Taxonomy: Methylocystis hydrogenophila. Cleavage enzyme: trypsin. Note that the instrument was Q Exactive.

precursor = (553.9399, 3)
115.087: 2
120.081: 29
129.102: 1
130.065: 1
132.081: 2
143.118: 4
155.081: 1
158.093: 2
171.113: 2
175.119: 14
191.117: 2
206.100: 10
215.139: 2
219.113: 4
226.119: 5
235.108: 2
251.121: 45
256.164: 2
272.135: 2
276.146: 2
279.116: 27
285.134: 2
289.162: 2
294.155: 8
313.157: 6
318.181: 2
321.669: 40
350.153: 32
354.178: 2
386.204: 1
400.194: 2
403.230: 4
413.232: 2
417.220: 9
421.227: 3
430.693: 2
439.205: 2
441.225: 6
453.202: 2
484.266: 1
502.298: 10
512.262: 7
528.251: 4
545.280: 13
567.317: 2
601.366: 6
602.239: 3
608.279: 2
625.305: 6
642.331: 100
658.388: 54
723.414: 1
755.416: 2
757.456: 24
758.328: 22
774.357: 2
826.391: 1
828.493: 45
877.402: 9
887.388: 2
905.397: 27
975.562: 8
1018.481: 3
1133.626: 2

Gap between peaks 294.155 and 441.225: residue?
The peaks are 147.070 apart, matching phenylalanine (F) with residue mass 147.068.

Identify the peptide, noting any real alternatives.
GVHFAMDFLPQQNR
Confidence: very strong, 99%

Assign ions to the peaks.
mz,ion
175.119,y1
289.162,y2
417.220,y3
545.280,y4
642.331,y5
321.669,y5²⁺
755.416,y6
294.155,b3
441.225,b4
512.262,b5
758.328,b7
905.397,b8
453.202,b8²⁺
1018.481,b9
158.093,y1-NH3
272.135,y2-NH3
400.194,y3-NH3
528.251,y4-NH3
625.305,y5-NH3
313.157,y5-NH3²⁺
276.146,b3-H2O
887.388,b8-H2O
129.102,a2
413.232,a4
484.266,a5
877.402,a8
191.117,FA-CO internal
219.113,FA internal
226.119,PQ internal
285.134,HF internal
354.178,PQQ internal
120.081,imm F
Probably mixed in: MFAVGVVIDR, 2+, precursor 553.80. Ions: b2 279.116, b3 350.153, y3 403.230, y4 502.298, y5 601.366, y6 658.388, y7 757.456, y8 828.493, y9 975.562